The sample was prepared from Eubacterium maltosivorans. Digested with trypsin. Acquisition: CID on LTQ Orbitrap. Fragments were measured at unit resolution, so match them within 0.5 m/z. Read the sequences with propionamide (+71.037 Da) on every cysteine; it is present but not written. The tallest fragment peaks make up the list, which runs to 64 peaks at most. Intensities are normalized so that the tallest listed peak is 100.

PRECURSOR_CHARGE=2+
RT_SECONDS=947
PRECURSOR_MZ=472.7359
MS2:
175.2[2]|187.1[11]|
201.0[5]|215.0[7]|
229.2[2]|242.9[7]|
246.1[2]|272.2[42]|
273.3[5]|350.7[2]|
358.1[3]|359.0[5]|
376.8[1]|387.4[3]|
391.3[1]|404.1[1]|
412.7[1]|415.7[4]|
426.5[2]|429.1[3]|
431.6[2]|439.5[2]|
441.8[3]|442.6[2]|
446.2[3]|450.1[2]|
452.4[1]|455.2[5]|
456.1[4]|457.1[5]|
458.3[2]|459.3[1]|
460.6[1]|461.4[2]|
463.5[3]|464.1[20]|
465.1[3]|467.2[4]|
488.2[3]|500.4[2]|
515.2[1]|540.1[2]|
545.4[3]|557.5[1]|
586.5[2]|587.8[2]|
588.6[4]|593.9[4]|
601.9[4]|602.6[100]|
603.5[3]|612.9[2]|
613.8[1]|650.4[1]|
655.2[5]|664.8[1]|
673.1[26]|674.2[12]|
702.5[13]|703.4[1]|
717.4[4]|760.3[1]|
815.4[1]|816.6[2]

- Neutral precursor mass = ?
  Multiplying (m/z − 1.00728) by 2 gives a neutral mass of 943.457 Da.

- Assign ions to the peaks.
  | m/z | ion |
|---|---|
| 272.2 | y2 |
| 488.2 | y4 |
| 702.5 | y6 |
| 358.1 | b3 |
| 457.1 | b4 |
| 673.1 | b6 |
| 540.1 | b5-H2O |
| 655.2 | b6-H2O |
| 215.0 | a2 |
| 674.2 | b6 M+1 |
| 703.4 | y6 M+1 |

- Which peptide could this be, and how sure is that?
  LEDVTDPR [near certain]

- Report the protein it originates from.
  V-type ATP synthase subunit C (CPZ25_003370, A0A4P9C4P4), residues 144 to 151.

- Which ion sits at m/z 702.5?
  The ion at m/z 702.5 is y6, corresponding to the last 6 residues (DVTDPR), charge 1+.

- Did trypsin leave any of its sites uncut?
  It has none.